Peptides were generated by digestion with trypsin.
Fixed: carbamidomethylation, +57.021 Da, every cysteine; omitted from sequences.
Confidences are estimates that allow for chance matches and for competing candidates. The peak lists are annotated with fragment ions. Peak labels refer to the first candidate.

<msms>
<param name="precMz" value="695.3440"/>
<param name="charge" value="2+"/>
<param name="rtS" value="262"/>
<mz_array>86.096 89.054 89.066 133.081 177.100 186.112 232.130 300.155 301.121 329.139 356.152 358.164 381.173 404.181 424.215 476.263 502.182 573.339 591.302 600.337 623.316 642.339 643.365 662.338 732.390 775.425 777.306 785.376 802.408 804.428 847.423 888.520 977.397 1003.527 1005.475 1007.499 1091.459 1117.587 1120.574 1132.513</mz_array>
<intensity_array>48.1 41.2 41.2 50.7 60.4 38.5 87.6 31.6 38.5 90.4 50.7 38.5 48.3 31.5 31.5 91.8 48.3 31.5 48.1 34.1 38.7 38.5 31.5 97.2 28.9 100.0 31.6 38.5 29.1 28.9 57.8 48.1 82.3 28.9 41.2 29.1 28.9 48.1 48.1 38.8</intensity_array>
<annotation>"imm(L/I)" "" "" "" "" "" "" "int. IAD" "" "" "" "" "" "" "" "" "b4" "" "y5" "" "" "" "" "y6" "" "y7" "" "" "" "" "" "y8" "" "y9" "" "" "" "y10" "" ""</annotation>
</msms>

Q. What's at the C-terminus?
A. R = arginine.

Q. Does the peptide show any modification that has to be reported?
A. Yes, the peptide is modified: acetylation on the N-terminus.

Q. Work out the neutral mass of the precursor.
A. 1388.673 Da, which is the difference m/z − 1.00728 multiplied by 2.

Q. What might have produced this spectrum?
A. (+42.01)-MVNDIIADSLTR
Match probability: 99%